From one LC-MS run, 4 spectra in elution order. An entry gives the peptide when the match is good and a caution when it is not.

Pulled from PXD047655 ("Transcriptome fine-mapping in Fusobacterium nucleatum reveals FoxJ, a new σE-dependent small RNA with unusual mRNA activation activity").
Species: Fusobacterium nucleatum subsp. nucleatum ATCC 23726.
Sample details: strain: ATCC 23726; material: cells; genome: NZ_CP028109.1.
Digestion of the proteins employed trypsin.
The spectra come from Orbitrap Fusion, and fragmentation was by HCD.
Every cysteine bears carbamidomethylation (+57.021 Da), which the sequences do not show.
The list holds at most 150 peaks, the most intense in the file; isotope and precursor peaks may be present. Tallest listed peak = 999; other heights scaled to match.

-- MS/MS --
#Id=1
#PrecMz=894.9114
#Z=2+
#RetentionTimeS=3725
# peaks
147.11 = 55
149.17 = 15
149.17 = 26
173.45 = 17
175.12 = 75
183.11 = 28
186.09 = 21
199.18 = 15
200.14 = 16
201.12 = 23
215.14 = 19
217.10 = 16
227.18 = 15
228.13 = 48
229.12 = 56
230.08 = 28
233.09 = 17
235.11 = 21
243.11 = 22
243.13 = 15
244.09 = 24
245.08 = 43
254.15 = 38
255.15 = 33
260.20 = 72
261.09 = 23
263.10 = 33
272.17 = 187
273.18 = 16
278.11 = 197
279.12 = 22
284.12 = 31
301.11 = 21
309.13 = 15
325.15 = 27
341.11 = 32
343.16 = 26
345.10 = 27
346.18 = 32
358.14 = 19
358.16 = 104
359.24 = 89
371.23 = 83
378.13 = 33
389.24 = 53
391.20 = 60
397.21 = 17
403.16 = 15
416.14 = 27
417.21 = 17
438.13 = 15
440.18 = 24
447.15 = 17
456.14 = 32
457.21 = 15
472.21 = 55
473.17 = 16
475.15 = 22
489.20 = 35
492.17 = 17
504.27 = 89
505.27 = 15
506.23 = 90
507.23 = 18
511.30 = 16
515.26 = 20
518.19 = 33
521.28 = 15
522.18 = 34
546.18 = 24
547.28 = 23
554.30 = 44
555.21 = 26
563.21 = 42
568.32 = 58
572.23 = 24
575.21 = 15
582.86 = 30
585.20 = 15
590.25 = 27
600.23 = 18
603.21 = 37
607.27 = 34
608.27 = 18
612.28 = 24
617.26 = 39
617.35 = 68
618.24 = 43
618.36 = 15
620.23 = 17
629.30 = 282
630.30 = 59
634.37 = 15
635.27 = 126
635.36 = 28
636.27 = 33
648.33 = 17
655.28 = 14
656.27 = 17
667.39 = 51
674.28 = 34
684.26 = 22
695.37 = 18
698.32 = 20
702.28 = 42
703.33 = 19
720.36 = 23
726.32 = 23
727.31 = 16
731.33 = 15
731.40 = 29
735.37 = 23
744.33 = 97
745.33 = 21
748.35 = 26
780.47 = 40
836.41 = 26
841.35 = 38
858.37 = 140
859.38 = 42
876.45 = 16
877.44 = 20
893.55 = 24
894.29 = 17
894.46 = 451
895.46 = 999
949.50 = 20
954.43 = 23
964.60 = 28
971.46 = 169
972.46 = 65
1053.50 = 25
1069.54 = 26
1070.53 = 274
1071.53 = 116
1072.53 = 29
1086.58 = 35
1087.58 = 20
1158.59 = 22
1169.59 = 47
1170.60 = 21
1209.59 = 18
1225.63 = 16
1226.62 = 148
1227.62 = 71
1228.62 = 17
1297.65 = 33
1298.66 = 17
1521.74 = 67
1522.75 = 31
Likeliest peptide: FDDNAGVVINN[+0.9840]NNEPR (very strong)
Intensity explained: 36%; Protein match: Large ribosomal subunit protein uL14 (rplN, Q8RIG5); Observed mass: 1787.808 Da
Marked peaks: 629.30: y5 | 1070.53: y9 | 272.17: y2 | 971.46: y8 | 1226.62: y11 | 858.37: y7 | 1071.53: y9 13C | 744.33: y6 | 175.12: y1 | 1227.62: y11 13C | 972.46: y8 13C | 630.30: y5 13C | 228.13: internal AGV | 1169.59: y10 | 859.38: y7 13C | 563.21: b5 | 702.28: b7-17 | 841.35: y7-17 | 603.21: b6-17 | 263.10: b2 | 1297.65: y12 | 378.13: b3 | 255.15: y2-17 | 1072.53: y9 13C2 | 416.14: internal DDNA | 345.10: internal DDN | 343.16: internal INN[+0.9840] | 1053.50: y9-17 | 612.28: y5-17 | 546.18: b5-17 | 726.32: y6-18 | 954.43: y8-17 | 243.11: internal NAG | 475.15: b4-17 | 301.11: internal DNA | 1170.60: y10 13C | 235.11: a2 | 745.33: y6 13C | 515.26: y4 | 358.14: internal NNE | 1209.59: y11-17 | 492.17: b4 | 1298.66: y12 13C | 620.23: b6 | 1228.62: y11 13C2 | 727.31: y6-17 | 473.17: internal N[+0.9840]NNE | 273.18: y2 13C | 457.21: internal INN[+0.9840]N

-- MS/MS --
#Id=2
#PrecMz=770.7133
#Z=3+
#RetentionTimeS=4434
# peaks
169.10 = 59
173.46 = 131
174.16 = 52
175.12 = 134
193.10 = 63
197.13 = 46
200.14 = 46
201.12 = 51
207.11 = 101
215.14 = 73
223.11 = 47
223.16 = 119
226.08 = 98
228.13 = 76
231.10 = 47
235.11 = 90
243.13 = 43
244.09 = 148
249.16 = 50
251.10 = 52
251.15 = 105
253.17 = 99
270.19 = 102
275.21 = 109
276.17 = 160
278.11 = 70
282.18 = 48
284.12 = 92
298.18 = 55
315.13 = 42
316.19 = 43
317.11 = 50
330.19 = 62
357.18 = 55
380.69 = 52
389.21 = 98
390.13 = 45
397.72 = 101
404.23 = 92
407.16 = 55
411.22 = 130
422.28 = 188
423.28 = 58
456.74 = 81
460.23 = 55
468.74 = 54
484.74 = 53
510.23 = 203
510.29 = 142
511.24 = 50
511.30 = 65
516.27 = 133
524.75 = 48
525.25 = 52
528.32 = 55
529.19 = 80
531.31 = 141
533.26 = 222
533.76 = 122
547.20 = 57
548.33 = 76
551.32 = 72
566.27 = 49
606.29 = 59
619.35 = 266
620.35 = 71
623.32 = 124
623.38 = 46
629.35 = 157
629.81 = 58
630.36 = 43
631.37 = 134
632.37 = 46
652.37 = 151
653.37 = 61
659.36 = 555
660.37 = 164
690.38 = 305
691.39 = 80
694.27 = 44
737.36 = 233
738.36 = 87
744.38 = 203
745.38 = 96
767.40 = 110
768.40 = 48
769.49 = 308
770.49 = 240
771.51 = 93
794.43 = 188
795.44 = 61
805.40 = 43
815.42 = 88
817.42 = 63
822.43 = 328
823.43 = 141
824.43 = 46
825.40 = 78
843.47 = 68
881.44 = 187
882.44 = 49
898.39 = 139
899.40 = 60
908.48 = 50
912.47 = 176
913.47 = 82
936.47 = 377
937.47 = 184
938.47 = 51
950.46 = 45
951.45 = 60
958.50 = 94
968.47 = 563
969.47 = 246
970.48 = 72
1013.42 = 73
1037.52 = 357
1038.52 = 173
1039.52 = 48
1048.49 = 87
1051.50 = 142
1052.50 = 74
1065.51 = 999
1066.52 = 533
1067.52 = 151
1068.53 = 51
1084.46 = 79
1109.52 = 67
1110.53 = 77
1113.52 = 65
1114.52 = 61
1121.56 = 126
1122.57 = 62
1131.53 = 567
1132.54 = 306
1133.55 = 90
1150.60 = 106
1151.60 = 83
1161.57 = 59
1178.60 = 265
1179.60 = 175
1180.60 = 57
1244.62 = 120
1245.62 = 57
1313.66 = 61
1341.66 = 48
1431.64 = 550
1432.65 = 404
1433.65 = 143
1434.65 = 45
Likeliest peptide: IRFNQYNELYSNDTEFKK at M+1 (very strong)
Intensity explained: 57%; Protein match: Tetratricopeptide repeat protein (HMPREF0397_1026, D5RCU1); Observed mass: 2309.118 Da (M+1 peak)
Marked peaks: 1065.51: b8 | 1131.53: y9 | 968.47: y8 | 659.36: b5 | 1066.52: b8 13C | 936.47: b7 | 1037.52: a8 | 822.43: b6 | 1132.54: y9 13C | 1178.60: b9 | 969.47: y8 13C | 533.26: b8^2 | 422.28: y3 | 794.43: a6 | 881.44: y7 | 937.47: b7 13C | 1179.60: b9 13C | 1038.52: a8 13C | 660.37: b5 13C | 276.17: internal FK | 652.37: y5 | 1067.52: b8 13C2 | 244.09: internal NE | 531.31: b4 | 823.43: b6 13C | 631.37: a5 | 533.76: b8^2 13C | 1244.62: y10 | 767.40: y6 | 275.21: y2 | 1150.60: a9 | 270.19: b2 | 253.17: b2-17 | 226.08: internal NE-18 | 1133.55: y9 13C2 | 1048.49: b8-17 | 1151.60: a9 13C | 215.14: internal EL-28 | 970.48: y8 13C2 | 551.32: y4 | 278.11: internal YN | 1113.52: y9-18 | 330.19: b5^2 | 653.37: y5 13C | 1114.52: y9-18 13C | 1313.66: a10 | 795.44: a6 13C | 1161.57: b9-17 | 423.28: y3 13C | 1180.60: b9 13C2 | 1245.62: y10 13C | 357.18: internal NEL | 460.23: b7-17^2 | 407.16: internal YNE | 468.74: b7^2 | 484.74: y8^2 | 251.10: internal YS | 525.25: b8-17^2 13C | 938.47: b7 13C2 | 317.11: internal SND | 908.48: a7 | 882.44: y7 13C | 566.27: y9^2 | 1039.52: a8 13C2 | 768.40: y6 13C | 524.75: b8-17^2 | 1341.66: b10 | 223.11: internal YS-28 | 231.10: internal TE | 632.37: a5 13C | 824.43: b6 13C2 | 950.46: y8-18 | 805.40: b6-17 | 243.13: internal EL

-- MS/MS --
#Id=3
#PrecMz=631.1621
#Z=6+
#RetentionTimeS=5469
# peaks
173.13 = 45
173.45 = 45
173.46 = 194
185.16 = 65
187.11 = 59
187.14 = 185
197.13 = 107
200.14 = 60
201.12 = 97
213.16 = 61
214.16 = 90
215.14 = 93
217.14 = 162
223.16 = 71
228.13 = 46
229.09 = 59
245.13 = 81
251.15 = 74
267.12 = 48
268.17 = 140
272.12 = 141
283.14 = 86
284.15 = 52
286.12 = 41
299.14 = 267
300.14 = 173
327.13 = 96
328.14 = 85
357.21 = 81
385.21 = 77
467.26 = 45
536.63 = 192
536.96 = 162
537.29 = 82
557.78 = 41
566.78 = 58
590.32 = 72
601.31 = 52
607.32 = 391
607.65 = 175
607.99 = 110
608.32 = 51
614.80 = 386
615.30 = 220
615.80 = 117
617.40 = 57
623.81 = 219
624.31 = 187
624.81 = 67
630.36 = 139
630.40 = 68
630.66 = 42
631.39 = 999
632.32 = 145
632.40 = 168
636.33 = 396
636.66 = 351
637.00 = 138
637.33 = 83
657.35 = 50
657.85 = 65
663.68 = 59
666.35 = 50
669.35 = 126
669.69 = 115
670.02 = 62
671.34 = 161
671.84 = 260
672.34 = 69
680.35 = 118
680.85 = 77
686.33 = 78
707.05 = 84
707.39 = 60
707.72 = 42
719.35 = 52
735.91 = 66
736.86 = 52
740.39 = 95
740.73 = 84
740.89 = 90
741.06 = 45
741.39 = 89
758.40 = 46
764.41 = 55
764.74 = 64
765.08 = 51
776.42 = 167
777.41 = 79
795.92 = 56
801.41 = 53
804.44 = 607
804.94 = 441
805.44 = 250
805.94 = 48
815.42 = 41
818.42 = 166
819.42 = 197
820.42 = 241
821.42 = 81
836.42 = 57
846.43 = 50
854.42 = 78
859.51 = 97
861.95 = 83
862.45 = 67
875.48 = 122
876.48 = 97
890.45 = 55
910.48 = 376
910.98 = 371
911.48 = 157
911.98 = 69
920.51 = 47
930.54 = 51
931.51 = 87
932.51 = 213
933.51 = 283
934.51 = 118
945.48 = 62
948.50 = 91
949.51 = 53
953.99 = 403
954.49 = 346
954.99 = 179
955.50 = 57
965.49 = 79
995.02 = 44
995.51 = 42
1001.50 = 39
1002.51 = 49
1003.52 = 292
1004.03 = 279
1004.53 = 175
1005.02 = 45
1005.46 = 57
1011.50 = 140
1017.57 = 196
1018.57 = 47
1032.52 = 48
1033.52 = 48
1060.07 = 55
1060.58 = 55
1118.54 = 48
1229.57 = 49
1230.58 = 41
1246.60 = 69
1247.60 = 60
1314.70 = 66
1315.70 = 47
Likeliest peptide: QLGM[+15.9949]TRPAFGGNLMATIVSPDHRPQMATVRPGVMK at M+1 (strong)
Intensity explained: 62%; Protein match: Electron transfer flavoprotein FAD-binding domain protein (etfA, D5RDU7); Observed mass: 3780.929 Da (M+1 peak)
Marked peaks: 804.44: y14^2 | 804.94: y14^2 13C | 953.99: y17^2 | 636.33: y17^3 | 607.32: y16^3 | 614.80: b12-18^2 | 910.48: y16^2 | 910.98: y16^2 13C | 636.66: y17^3 13C | 954.49: y17^2 13C | 1003.52: y18^2 | 1004.03: y18^2 13C | 671.84: b13-17^2 | 805.44: y14^2 13C2 | 615.30: b12-18^2 13C | 623.81: b12^2 | 536.63: y14^3 | 624.31: b12^2 13C | 187.14: internal TI-28 | 954.99: y17^2 13C2 | 607.65: y16^3 13C | 1004.53: y18^2 13C2 | 536.96: y14^3 13C | 217.14: internal LM-28 | 671.34: b13-18^2 | 911.48: y16^2 13C2 | 637.00: y17^3 13C2 | 669.35: y18^3 | 680.35: b13^2 | 615.80: b12-18^2 13C2 | 669.69: y18^3 13C | 607.99: y16^3 13C2 | 197.13: internal TI-18 | 201.12: internal TV | 215.14: internal TI | 214.16: a2 | 741.39: y20^3 13C2 | 740.73: y20^3 | 707.05: y19^3 | 861.95: y15^2 | 637.33: y17^3 13C3 | 537.29: y14^3 13C2 | 245.13: internal LM | 854.42: b8-17 | 686.33: b6-17 | 680.85: b13^2 13C | 1246.60: b12 | 672.34: b13-17^2 13C | 911.98: y16^2 13C3 | 862.45: y15^2 13C | 624.81: b12^2 13C2 | 735.91: y13^2 | 1314.70: y12 | 185.16: internal IV-28 | 764.74: y21^3 13C | 670.02: y18^3 13C2 | 945.48: y17-17^2 | 213.16: internal IV | 1247.60: b12 13C | 707.39: y19^3 13C | 200.14: internal NL-28 | 187.11: internal VS | 229.09: internal GGN | 566.78: b11^2 | 955.50: y17^2 13C3 | 795.92: y14-17^2 | 1060.07: y19^2 | 764.41: y21^3 | 1060.58: y19^2 13C | 736.86: b14-18^2 | 765.08: y21^3 13C2 | 608.32: y16^3 13C3 | 1229.57: b12-17 | 1002.51: b9-17 13C | 805.94: y14^2 13C3 | 1315.70: y12 13C | 228.13: internal NL | 173.13: internal TV-28 | 1005.02: y18^2 13C3 | 741.06: y20^3 13C | 995.02: y18-17^2 | 707.72: y19^3 13C2 | 995.51: y18-17^2 13C | 1230.58: b12-17 13C | 557.78: b11-18^2 | 1001.50: b9-17

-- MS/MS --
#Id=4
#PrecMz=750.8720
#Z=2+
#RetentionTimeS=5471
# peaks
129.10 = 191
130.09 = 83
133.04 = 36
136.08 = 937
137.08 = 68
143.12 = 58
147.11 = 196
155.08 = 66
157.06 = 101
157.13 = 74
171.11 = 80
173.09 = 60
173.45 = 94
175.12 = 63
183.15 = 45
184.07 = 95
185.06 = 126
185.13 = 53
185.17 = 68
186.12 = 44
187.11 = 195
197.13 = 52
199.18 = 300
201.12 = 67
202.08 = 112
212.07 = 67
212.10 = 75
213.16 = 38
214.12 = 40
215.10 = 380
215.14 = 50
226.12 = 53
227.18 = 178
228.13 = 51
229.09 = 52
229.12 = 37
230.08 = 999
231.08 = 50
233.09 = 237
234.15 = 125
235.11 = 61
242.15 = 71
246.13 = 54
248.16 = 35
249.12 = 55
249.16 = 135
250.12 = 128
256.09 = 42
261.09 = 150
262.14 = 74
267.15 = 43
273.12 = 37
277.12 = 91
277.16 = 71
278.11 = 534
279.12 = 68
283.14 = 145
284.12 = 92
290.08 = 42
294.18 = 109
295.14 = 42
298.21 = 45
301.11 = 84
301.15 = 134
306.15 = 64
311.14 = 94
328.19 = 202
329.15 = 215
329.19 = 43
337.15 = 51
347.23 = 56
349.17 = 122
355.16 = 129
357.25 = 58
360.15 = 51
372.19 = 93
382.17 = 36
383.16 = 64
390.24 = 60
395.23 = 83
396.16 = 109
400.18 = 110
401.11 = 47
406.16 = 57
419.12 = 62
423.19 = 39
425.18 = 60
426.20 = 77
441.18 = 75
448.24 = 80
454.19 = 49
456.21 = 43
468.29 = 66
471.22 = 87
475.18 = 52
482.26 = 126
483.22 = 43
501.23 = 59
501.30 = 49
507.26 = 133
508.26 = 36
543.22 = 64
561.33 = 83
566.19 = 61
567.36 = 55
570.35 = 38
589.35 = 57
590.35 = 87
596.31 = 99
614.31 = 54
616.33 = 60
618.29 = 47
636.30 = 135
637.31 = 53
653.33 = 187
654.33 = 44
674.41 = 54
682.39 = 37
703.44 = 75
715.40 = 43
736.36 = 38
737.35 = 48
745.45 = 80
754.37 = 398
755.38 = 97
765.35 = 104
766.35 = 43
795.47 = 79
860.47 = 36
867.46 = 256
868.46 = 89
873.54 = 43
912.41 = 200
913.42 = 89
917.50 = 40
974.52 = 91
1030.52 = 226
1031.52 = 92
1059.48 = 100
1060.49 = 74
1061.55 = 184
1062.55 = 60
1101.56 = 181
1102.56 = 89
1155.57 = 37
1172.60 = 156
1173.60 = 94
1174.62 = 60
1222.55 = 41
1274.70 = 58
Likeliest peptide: NN[+0.9840]VAAYITGNSTFK (moderate); or N[+0.9840]NVAAYITGNSTFK (very weak)
Same sequence; the site is what is uncertain.
Protein match: Outer membrane autotransporter barrel domain protein (HMPREF0397_1639, D5REK4); Observed mass: 1499.729 Da
Marked peaks (top candidate): 230.08: b2 | 136.08: imm. Y | 754.37: y7 | 867.46: y8 | 1030.52: y9 | 329.15: b3 | 147.11: y1 | 129.10: y1-18 | 653.33: y6 | 1101.56: y10 | 1172.60: y11 | 636.30: y6-17 | 301.15: a3 | 482.26: y4 | 202.08: a2 | 400.18: b4 | 294.18: y2 | 596.31: y5 | 755.38: y7 13C | 1173.60: y11 13C | 311.14: b3-18 | 372.19: a4 | 1031.52: y9 13C | 1102.56: y10 13C | 868.46: y8 13C | 471.22: b5 | 130.09: y1-17 | 395.23: y3 | 242.15: internal VAA | 277.16: y2-17 | 137.08: imm. Y 13C | 212.07: b2-18 | 306.15: internal AAY | 383.16: b4-17 | 637.31: y6-17 13C | 360.15: internal TGNS | 231.08: b2 13C | 454.19: b5-17 | 737.35: y7-17 | 654.33: y6 13C | 736.36: y7-18 | 273.12: internal TGN | 1155.57: y11-17 | 382.17: b4-18